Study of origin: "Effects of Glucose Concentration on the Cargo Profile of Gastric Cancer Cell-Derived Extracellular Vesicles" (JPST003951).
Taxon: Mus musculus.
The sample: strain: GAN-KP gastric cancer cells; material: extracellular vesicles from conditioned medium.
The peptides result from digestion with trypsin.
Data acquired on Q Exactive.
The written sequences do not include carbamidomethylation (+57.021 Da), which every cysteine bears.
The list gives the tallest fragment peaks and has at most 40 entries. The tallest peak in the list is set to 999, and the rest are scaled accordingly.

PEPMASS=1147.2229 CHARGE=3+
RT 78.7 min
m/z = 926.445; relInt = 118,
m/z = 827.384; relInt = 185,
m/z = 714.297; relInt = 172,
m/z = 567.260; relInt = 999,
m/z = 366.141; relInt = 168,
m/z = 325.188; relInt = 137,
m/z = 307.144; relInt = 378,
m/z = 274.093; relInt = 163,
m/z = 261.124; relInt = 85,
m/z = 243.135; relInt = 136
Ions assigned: 567.260 [y4] | 307.144 [y2] | 827.384 [y6] | 714.297 [y5] | 243.135 [b2] | 926.445 [y7] | 261.124 [int PY]
Ranked matches:
* LELPQYTASGSDVESPYTFIDSLVLM(ox)PYCK | 60%